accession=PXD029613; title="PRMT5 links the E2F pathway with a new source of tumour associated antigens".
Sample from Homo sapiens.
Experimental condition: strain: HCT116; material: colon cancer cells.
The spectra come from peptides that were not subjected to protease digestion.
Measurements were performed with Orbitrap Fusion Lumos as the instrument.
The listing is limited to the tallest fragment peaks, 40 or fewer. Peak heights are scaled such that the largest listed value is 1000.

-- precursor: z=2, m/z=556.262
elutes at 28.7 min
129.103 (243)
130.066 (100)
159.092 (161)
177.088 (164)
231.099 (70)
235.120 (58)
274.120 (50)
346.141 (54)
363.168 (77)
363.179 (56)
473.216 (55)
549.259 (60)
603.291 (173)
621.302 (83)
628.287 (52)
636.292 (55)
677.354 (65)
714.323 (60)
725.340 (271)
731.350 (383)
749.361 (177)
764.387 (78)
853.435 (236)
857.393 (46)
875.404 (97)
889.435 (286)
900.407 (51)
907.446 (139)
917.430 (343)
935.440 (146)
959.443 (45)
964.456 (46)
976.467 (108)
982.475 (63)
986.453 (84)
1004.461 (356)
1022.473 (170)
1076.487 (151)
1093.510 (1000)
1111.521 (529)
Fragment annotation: y2 (177.09), y3 (363.17), y5 (628.29), y6 (725.34), y7 (853.44), y8 (982.48), b5 (621.30), b6 (749.36), b7 (935.44), b8 (1022.47), y4-18 (473.22), b5-18 (603.29), b6-18 (731.35), b7-18 (917.43), b8-18 (1004.46), a2 (231.10), a7 (907.45), precursor (1111.52), internal PH (235.12), internal WS (274.12), internal PHQ (363.18), internal PHQW (549.26), internal PHQWS (636.29), W immonium (159.09)
Interpretation: EEKPHQWSA
Confidence: 99%
Not ruled out: none found
Modified residues: none; Chemical formula: C49H70N14O16; Matched intensity: 61%; Organism: Homo sapiens